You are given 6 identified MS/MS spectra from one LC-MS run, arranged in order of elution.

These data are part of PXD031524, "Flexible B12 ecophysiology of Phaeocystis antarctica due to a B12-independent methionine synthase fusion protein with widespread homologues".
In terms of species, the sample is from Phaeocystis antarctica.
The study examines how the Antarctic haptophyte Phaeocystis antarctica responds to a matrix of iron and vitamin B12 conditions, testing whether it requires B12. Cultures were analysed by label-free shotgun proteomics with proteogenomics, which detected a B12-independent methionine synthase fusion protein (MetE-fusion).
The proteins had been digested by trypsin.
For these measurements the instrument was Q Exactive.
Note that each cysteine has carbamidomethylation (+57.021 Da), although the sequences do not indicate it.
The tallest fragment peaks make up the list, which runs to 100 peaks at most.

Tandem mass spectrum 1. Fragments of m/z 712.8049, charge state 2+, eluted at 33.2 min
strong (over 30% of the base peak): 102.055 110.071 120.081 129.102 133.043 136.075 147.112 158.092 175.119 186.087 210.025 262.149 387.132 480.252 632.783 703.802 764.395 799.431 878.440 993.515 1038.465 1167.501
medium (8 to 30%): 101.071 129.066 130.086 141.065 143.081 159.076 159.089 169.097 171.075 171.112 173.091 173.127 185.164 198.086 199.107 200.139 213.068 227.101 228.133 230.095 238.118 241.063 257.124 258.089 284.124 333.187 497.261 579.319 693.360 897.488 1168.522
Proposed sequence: CPECNANVFASR (99%)
Modified residues: only the fixed ones
Bond coverage: 11 of 11
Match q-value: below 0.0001
Species: Phaeocystis antarctica
Peak assignments: 102.055 (immonium E) | 120.081 (immonium F) | 133.043 (a1) | 141.065 (AS-H2O internal) | 158.092 (y1-NH3) | 159.076 (AS internal) | 175.119 (y1) | 186.087 (NA internal) | 199.107 (PE-CO internal) | 227.101 (PE internal) | 230.095 (a2) | 258.089 (b2) | 262.149 (y2) | 333.187 (y3) | 387.132 (b3) | 480.252 (y4) | 579.319 (y5) | 632.783 (y11++) | 693.360 (y6) | 703.802 (precursor-H2O++) | 764.395 (y7) | 878.440 (y8) | 1038.465 (y9) | 1167.501 (y10)

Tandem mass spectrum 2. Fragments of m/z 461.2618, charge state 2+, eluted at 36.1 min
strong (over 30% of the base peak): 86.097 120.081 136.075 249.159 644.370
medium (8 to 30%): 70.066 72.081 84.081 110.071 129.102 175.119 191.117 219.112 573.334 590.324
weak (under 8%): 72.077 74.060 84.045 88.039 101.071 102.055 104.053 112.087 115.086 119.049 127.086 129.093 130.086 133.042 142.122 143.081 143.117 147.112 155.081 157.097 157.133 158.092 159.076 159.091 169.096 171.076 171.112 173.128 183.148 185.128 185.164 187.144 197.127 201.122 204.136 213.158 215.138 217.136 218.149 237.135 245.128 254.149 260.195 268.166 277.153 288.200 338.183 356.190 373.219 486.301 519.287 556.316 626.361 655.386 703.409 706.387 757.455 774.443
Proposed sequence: FAIASSAVR (99%)
Modified residues: none
Bond coverage: 5 of 8
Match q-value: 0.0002
Species: Phaeocystis antarctica
Peak assignments: 72.081 (immonium V) | 86.097 (immonium L/I) | 112.087 (immonium R-NH3) | 120.081 (immonium F) | 158.092 (y1-NH3) | 175.119 (y1) | 191.117 (a2) | 219.112 (b2) | 519.287 (y5) | 590.324 (y6) | 703.409 (y7) | 774.443 (y8)

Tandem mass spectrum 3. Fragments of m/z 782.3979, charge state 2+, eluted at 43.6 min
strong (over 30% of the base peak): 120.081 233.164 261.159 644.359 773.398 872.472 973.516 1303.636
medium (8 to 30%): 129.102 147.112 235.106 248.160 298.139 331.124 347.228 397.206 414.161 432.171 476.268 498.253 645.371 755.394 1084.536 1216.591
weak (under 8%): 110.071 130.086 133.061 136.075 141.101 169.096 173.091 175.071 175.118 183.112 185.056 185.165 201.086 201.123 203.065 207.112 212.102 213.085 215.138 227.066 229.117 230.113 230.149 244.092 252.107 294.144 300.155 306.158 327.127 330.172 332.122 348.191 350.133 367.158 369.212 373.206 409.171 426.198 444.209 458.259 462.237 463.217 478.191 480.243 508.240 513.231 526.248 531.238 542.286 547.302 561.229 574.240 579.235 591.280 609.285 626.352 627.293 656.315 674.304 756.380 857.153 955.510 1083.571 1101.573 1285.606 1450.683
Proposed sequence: IFSDQTVEPAEVTK (99%)
Modified residues: none
Bond coverage: 13 of 13
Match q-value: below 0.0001
Species: Phaeocystis antarctica
Peak assignments: 120.081 (immonium F) | 129.102 (y1-H2O) | 130.086 (y1-NH3) | 141.101 (PA-CO internal) | 147.112 (y1) | 169.096 (PA internal) | 173.091 (AE-CO internal) | 175.071 (SD-CO internal) | 183.112 (TV-H2O internal) | 185.056 (SD-H2O internal) | 201.086 (AE internal) | 201.123 (TV internal) | 203.065 (SD internal) | 207.112 (FS-CO internal) | 212.102 (QT-H2O internal) | 229.117 (VE internal) | 230.113 (QT internal) | 230.149 (y2-H2O) | 233.164 (a2) | 235.106 (FS internal) | 244.092 (DQ internal) | 248.160 (y2) | 261.159 (b2) | 298.139 (EPA internal) | 300.155 (AEV internal) | 331.124 (SDQ internal) | 332.122 (FSD-H2O internal) | 347.228 (y3) | 348.191 (b3) | 350.133 (FSD internal) | 397.206 (VEPA internal) | 432.171 (SDQT internal) | 444.209 (DQTV internal) | 458.259 (y4-H2O) | 463.217 (b4) | 476.268 (y4) | 478.191 (FSDQ internal) | 498.253 (PAEVT internal) | 542.286 (y10-H2O++) | 547.302 (y5) | 591.280 (b5) | 626.352 (y6-H2O) | 644.359 (y6) | 674.304 (b6-H2O) | 755.394 (y7-H2O) | 756.380 (y7-NH3) | 773.398 (y7) | 872.472 (y8) | 955.510 (y9-H2O) | 973.516 (y9) | 1083.571 (y10-H2O) | 1084.536 (y10-NH3) | 1101.573 (y10) | 1216.591 (y11) | 1303.636 (y12) | 1450.683 (y13)

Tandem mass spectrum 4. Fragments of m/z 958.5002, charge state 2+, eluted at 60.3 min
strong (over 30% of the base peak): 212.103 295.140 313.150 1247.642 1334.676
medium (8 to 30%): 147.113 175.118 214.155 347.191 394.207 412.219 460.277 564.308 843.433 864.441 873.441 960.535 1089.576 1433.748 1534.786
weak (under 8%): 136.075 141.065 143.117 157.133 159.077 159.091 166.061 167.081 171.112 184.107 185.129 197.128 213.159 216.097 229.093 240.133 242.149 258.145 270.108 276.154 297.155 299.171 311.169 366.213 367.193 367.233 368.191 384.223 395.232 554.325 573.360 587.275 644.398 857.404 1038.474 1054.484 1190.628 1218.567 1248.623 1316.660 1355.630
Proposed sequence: GLPNTVSGTESTQALLAEK (99%)
Modified residues: none
Bond coverage: 14 of 18
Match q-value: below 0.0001
Species: Phaeocystis antarctica
Peak assignments: 141.065 (GT-H2O internal) | 143.117 (a2) | 147.113 (y1) | 157.133 (AL-CO internal) | 159.077 (GT internal) | 171.112 (b2) | 184.107 (PN-CO internal) | 185.129 (AL internal) | 212.103 (PN internal) | 216.097 (NT internal) | 258.145 (y2-H2O) | 276.154 (y2) | 295.140 (PNT-H2O internal) | 313.150 (PNT internal) | 347.191 (y3) | 412.219 (PNTV internal) | 460.277 (y4) | 564.308 (b6-H2O) | 573.360 (y5) | 644.398 (y6) | 864.441 (y17-H2O++) | 873.441 (y17++) | 960.535 (y9) | 1089.576 (y10) | 1190.628 (y11) | 1247.642 (y12) | 1316.660 (y13-H2O) | 1334.676 (y13) | 1433.748 (y14) | 1534.786 (y15)

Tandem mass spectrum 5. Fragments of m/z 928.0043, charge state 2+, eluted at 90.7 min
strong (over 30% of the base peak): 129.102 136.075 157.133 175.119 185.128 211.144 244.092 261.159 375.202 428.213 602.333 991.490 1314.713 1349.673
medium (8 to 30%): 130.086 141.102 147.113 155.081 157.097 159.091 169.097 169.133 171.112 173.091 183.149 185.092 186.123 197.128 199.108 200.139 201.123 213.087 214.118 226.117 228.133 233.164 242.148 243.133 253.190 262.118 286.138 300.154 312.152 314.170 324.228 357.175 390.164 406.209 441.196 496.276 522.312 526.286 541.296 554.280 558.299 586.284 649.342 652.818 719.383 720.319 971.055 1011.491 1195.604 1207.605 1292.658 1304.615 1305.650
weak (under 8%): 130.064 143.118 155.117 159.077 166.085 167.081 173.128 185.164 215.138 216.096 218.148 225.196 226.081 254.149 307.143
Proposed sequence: AIENLPLLPYEPVVCK (99%)
Modified residues: only the fixed ones
Bond coverage: 9 of 15
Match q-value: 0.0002
Species: Phaeocystis antarctica
Peak assignments: 129.102 (y1-H2O) | 130.086 (y1-NH3) | 136.075 (immonium Y) | 147.113 (y1) | 157.133 (a2) | 185.128 (b2) | 307.143 (y2) | 314.170 (b3) | 324.228 (LPL internal) | 357.175 (IEN internal) | 390.164 (PYE internal) | 406.209 (y3) | 428.213 (b4) | 541.296 (b5) | 586.284 (PYEPV internal) | 602.333 (y5) | 649.342 (y11-NH3++) | 991.490 (y8) | 1314.713 (y11)

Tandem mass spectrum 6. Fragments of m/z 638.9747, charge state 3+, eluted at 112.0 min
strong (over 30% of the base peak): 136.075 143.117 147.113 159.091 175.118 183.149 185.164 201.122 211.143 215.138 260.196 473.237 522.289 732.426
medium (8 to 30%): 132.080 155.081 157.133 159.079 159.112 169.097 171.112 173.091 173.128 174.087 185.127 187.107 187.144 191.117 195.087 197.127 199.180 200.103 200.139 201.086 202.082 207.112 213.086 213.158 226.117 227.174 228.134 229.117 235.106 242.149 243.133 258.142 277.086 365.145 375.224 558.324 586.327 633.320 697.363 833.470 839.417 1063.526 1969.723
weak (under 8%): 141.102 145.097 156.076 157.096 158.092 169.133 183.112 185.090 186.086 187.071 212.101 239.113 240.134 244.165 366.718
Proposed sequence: NSYWEM[Oxidation]WGLPLFDIK (99%)
Modified residues: oxidation on M6
Bond coverage: 7 of 14
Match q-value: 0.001
Species: Phaeocystis antarctica
Peak assignments: 136.075 (immonium Y) | 147.113 (y1) | 159.091 (immonium W) | 174.087 (a2) | 202.082 (b2) | 260.196 (y2) | 365.145 (b3) | 366.718 (y6++) | 375.224 (y3) | 473.237 (PLFD internal) | 522.289 (y4) | 586.327 (PLFDI internal) | 732.426 (y6)